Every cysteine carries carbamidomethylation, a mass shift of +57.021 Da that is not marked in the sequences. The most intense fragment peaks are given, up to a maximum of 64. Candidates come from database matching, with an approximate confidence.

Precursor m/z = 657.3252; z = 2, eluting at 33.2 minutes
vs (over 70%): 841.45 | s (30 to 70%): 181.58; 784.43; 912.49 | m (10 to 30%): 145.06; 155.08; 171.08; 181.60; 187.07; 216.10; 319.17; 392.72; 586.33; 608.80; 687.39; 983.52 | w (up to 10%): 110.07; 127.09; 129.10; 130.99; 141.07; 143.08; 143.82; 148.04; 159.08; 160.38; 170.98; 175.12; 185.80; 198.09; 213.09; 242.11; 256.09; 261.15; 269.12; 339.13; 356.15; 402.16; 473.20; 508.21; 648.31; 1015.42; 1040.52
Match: GESGAAGPTGPIGSR
Conf.: almost certain
Modified residues: none; Chemical formula: C53H88N18O21; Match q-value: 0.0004; Neutral mass: 1312.636 Da; Cleavage: one end was not made by the enzyme
Peaks accounted for:
y(1)	175.12
y(3)	319.17
y(6)	586.33
y(7)	687.39
y(8)	784.43
y(8)++	392.72
y(9)	841.45
y(10)	912.49
y(11)	983.52
b(2)	187.07
b(5)	402.16
b(6)	473.20
b(3)-H2O	256.09
a(2)	159.08
precursor-H2O++	648.31
GP-CO internal	127.09
AA internal	143.08
SG internal	145.06
GP internal	155.08
SGA-H2O internal	198.09
SGA internal	216.10

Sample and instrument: The sample analysed here came from Homo sapiens. Sample details: material: sural nerve tissue, fresh frozen; extract: 8 M urea, Bioruptor sonication. Proteolytic enzyme: trypsin. Spectra from Orbitrap Eclipse, fragmentation method HCD.